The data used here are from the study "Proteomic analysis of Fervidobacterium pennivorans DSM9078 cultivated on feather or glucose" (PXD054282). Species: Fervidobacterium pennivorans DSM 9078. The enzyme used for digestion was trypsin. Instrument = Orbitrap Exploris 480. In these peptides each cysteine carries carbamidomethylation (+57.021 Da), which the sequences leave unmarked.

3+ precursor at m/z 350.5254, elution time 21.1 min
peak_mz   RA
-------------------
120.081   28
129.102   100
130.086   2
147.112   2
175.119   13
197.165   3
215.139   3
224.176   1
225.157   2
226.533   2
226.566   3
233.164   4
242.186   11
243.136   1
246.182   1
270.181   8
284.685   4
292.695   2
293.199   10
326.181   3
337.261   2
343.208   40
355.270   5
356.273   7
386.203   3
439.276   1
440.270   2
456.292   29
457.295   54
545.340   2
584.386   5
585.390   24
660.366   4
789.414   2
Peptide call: FLEDGNKVK
Match probability: 90%
Modifications: none | Chemical formula: C47H76N12O15 | Monoisotopic mass: 1048.5553 Da | Matched intensity: 39% | Bond coverage: 5 of 8 | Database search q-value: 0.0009 | Organism: Fervidobacterium pennivorans | Measured neutral mass: 1048.554 Da
Annotation: imm. F at 120.081, y1-H2O+ at 129.102, y1-NH3+ at 130.086, y1+ at 147.112, a2+ at 233.164, y2+ at 246.182, y7-H2O++ at 386.203, y5+ at 545.340, y6+ at 660.366, y7+ at 789.414